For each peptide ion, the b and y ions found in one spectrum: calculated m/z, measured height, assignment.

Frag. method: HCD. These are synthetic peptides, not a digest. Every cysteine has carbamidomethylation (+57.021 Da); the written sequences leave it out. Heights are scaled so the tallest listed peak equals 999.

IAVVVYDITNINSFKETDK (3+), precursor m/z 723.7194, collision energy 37
- 147.11=357 y1
- 185.13=999 b2
- 262.14=93 y2
- 284.20=559 b3
- 363.19=128 y3
- 383.27=126 b4
- 492.23=97 y4
- 620.33=195 y5
- 767.39=100 y6
- 844.41=67 y14^2
- 854.43=145 y7
- 968.47=297 y8
- 1081.55=105 y9
- 1195.60=161 y10
- 1296.64=294 y11
- 1524.75=99 y13

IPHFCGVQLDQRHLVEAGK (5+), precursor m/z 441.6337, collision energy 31
- 147.11=420 y1
- 204.13=315 y2
- 211.14=93 b2
- 275.17=472 y3
- 346.53=353 y9^3
- 404.21=513 y4
- 422.57=182 y11^3
- 465.26=125 y12^3
- 498.28=70 y13^3
- 503.28=403 y5
- 519.30=764 y9^2
- 570.63=154 y15^3
- 576.81=680 y10^2
- 616.37=102 y6
- 619.65=114 y16^3
- 633.35=877 y11^2
- 665.34=252 y17^3
- 697.38=999 y12^2
- 746.92=80 y13^2
- 775.43=304 y14^2
- 855.44=91 y15^2

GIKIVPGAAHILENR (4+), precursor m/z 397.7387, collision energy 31
- 171.11=68 b2
- 175.12=108 y1
- 266.15=5 y4^2
- 289.16=394 y2
- 299.21=200 b3
- 304.71=4 b6^2
- 322.69=21 y5^2
- 359.86=388 y10^3
- 391.22=455 y6^2
- 412.29=999 b4
- 418.20=277 y3
- 426.74=165 y7^2
- 462.26=122 y8^2
- 490.77=740 y9^2
- 511.36=316 b5
- 531.29=977 y4
- 539.29=804 y10^2
- 588.83=14 y11^2
- 644.37=641 y5
- 645.37=204 y12^2
- 665.43=6 b7
- 781.43=267 y6
- 807.51=6 b9
- 852.47=84 y7
- 923.51=30 y8
- 980.53=82 y9
- 1077.58=7 y10

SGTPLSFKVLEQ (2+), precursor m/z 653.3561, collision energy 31
- 145.06=101 b2
- 147.08=165 y1
- 246.11=405 b3
- 276.12=110 y2
- 343.16=22 b4
- 389.20=64 y3
- 456.25=109 b5
- 530.81=999 y9^2
- 543.28=46 b6
- 581.33=82 y10^2
- 616.37=144 y5
- 690.35=21 b7
- 763.43=163 y6
- 818.44=56 b8
- 850.47=813 y7
- 917.51=161 b9
- 963.55=264 y8
- 1030.59=137 b10
- 1060.60=369 y9
- 1159.64=155 b11

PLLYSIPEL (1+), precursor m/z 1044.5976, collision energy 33
- 211.14=857 b2
- 324.23=999 b3
- 358.20=405 y3
- 487.29=231 b4
- 574.32=349 b5

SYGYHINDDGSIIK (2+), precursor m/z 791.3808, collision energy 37
- 147.11=999 y1
- 251.10=567 b2
- 260.20=674 y2
- 308.12=557 b3
- 517.33=412 y5
- 556.29=68 y10^2
- 608.25=977 b5
- 632.36=218 y6
- 721.33=560 b6
- 747.39=115 y7
- 835.37=85 b7
- 861.43=389 y8
- 950.40=318 b8
- 974.52=263 y9
- 1111.57=110 y10
- 1122.45=102 b10
- 1209.48=533 b11

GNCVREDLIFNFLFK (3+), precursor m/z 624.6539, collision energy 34
- 147.11=191 y1
- 172.07=192 b2
- 294.18=512 y2
- 332.10=99 b3
- 407.27=228 y3
- 416.17=46 b7^2
- 431.17=5 b4
- 464.77=15 y7^2
- 472.72=59 b8^2
- 529.26=10 b9^2
- 554.33=236 y4
- 587.27=55 b5
- 668.38=353 y5
- 716.31=30 b6
- 721.40=67 y11^2
- 733.35=19 b12^2
- 770.93=130 y12^2
- 815.45=999 y6
- 831.34=862 b7
- 850.95=176 y13^2
- 944.43=689 b8
- 1041.61=20 y8
- 1057.51=131 b9
- 1156.64=10 y9
- 1204.58=9 b10
- 1318.62=8 b11

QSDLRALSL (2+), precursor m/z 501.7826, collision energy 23
- 132.10=834 y1
- 216.10=94 b2
- 219.13=999 y2
- 331.12=25 b3
- 332.22=36 y3
- 336.18=12 b6^2
- 392.72=88 b7^2
- 403.26=24 y4
- 436.24=263 b8^2
- 437.75=10 y8^2
- 559.36=148 y5
- 600.31=31 b5
- 671.35=36 b6
- 672.44=102 y6
- 784.43=290 b7
- 787.47=260 y7
- 874.50=166 y8

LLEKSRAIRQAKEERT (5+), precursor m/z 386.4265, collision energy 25
- 120.07=21 y1
- 227.18=108 b2
- 276.17=39 y2
- 356.56=12 b9^3
- 401.23=83 y10^3
- 405.21=99 y3
- 422.93=22 b11^3
- 453.26=31 y11^3
- 465.62=33 b12^3
- 482.27=282 y12^3
- 509.28=14 y8^2
- 524.97=958 y13^3
- 534.25=67 y4
- 567.98=999 y14^3
- 601.34=15 y10^2

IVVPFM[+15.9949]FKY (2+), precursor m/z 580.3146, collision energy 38
- 182.08=45 y1
- 213.16=999 b2
- 310.18=96 y2
- 312.23=25 b3
- 376.18=3 y5^2
- 424.70=166 y6^2
- 457.24=63 y3
- 474.24=9 y7^2
- 604.28=67 y4
- 751.35=51 y5
- 848.40=164 y6
- 947.47=53 y7
- 1046.54=5 y8

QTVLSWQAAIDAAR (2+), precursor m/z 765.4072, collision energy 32
- 175.12=382 y1
- 230.11=296 b2
- 246.16=28 y2
- 317.19=410 y3
- 329.18=215 b3
- 432.22=170 y4
- 442.27=61 b4
- 529.30=25 b5
- 545.30=120 y5
- 616.34=315 y6
- 650.85=90 y12^2
- 687.38=598 y7
- 815.44=573 y8
- 1001.52=598 y9
- 1088.55=999 y10
- 1201.63=526 y11
- 1284.66=17 b12
- 1300.70=283 y12
- 1355.70=114 b13
- 1401.75=26 y13

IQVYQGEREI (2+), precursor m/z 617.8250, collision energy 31
- 242.15=663 b2
- 341.22=140 b3
- 417.25=75 y3
- 447.72=14 y7^2
- 504.28=19 b4
- 546.29=32 y4
- 552.28=112 b9^2
- 603.31=273 y5
- 731.37=242 y6
- 894.43=706 y7
- 993.50=999 y8
- 1103.55=12 b9
- 1121.56=90 y9

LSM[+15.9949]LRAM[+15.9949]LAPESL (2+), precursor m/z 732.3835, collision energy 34
- 132.10=195 y1
- 201.12=131 b2
- 219.13=441 y2
- 344.69=21 b6^2
- 348.18=74 y3
- 418.21=360 b7^2
- 445.23=999 y4
- 474.75=127 b8^2
- 510.27=51 b9^2
- 516.27=97 y5
- 558.80=17 b10^2
- 558.81=17 y10^2
- 617.34=57 b5
- 623.32=7 b11^2
- 688.38=43 b6
- 835.42=173 b7
- 948.50=155 b8
- 1003.52=22 y9
- 1019.54=938 b9
- 1116.59=8 b10
- 1116.61=8 y10
- 1245.63=76 b11
- 1263.64=8 y11
- 1332.67=11 b12
- 1350.68=7 y12

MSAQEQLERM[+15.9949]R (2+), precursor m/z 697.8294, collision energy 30
- 175.12=999 y1
- 219.08=354 b2
- 290.12=133 b3
- 322.15=156 y2
- 418.18=311 b4
- 424.72=666 y6^2
- 478.26=660 y3
- 537.26=103 b9^2
- 547.22=180 b5
- 553.27=128 y8^2
- 588.79=205 y9^2
- 917.40=197 b8
- 1073.50=391 b9
- 1220.54=210 b10